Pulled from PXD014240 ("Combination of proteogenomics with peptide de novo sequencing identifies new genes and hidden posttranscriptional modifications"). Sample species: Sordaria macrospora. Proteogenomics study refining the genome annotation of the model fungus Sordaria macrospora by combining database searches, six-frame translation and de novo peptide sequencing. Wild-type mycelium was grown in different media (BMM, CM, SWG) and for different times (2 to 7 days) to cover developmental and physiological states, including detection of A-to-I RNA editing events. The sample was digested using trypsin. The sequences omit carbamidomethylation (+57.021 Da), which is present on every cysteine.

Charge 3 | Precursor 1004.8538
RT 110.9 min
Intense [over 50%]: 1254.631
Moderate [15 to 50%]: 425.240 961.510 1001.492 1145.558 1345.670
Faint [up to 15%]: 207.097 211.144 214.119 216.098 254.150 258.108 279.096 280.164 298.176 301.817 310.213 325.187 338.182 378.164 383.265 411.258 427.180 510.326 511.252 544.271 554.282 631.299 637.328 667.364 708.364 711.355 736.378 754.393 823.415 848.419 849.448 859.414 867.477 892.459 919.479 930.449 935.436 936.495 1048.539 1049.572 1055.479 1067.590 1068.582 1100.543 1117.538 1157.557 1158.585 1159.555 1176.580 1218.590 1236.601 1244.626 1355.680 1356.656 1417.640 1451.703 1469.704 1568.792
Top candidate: LSPLVDELSLYDVVNTPGVAADLSHISST
Confidence: high
Other contenders: none
Mods: none
Share of listed intensity explained: 72%
Cleavages seen: 19 of 28
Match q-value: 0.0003
Source protein: Malate dehydrogenase (SMACR_07106, A0A8S8ZPP0)
Termini: one end was not made by the enzyme
Identified fragments: 1254.631 -> y13; 1001.492 -> y10; 425.240 -> internal PLVD; 1345.670 -> b12; 930.449 -> y9; 211.144 -> internal PL; 510.326 -> b5; 867.477 -> b8; 1469.704 -> y15; 1157.557 -> y12; 216.098 -> internal NT; 754.393 -> b7; 310.213 -> internal PLV; 667.364 -> internal PLVDEL; 254.150 -> internal PGV; 936.495 -> b9-H2O; 511.252 -> internal PGVAAD; 859.414 -> y8; 631.299 -> y6; 736.378 -> b7-H2O; 1451.703 -> y15-H2O; 280.164 -> b3-H2O; 298.176 -> b3; 554.282 -> internal PLVDE; 1049.572 -> b10-H2O; 325.187 -> internal PGVA; 1236.601 -> y13-H2O; 544.271 -> y5; 411.258 -> b4; 258.108 -> internal AAD; 1568.792 -> y16; 279.096 -> internal YD; 1355.680 -> y14; 1100.543 -> y11; 214.119 -> internal VN; 207.097 -> y2; 1067.590 -> b10; 338.182 -> internal LSH; 378.164 -> internal YDV; 383.265 -> a4